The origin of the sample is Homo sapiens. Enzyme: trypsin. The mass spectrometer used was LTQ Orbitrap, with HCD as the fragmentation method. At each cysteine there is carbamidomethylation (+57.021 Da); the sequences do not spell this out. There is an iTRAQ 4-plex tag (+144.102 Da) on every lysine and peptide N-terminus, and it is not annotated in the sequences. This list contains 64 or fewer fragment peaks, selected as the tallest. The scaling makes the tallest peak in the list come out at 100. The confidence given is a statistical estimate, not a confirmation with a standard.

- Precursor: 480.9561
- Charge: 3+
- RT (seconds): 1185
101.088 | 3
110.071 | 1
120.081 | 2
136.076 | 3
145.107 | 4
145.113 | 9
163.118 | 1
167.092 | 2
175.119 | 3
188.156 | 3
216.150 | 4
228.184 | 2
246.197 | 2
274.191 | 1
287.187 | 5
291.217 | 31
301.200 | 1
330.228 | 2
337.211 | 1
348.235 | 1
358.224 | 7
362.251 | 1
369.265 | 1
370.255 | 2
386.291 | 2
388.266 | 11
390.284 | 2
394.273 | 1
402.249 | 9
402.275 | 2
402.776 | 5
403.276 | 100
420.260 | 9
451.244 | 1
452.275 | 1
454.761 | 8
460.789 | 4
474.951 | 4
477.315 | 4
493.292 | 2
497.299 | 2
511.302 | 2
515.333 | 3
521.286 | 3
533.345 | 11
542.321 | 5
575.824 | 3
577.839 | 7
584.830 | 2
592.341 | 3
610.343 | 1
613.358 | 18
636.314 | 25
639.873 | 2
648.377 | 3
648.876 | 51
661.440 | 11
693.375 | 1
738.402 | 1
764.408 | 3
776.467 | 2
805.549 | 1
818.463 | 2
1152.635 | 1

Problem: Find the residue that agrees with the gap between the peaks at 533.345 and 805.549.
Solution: The match is lysine (K) with an iTRAQ 4-plex tag: gap 272.204, residue mass 272.197.

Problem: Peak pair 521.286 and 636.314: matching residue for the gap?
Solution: Delta = 115.028; match: aspartate (D) (residue mass 115.027).

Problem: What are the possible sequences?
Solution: AAAYDKLEK (confidence 0.99)

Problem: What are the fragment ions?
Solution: 136.08 [imm. Y] | 216.15 [b1] | 274.19 [y1-NH3] | 287.19 [b2] | 291.22 [y1] | 330.23 [a3] | 358.22 [b3] | 386.29 [int. KL] | 394.27 [y4-H2O++] | 402.25 [y2-H2O] | 403.28 [y4++] | 420.26 [y2] | 452.28 [y5-NH3++] | 454.76 [b6++] | 460.79 [y5++] | 474.95 [p-H2O+++] | 493.29 [a4] | 511.30 [b7++] | 515.33 [y3-H2O] | 521.29 [b4] | 533.35 [y3] | 542.32 [y6++] | 575.82 [b8++] | 577.84 [y7++] | 613.36 [y8++] | 636.31 [b5] | 805.55 [y4]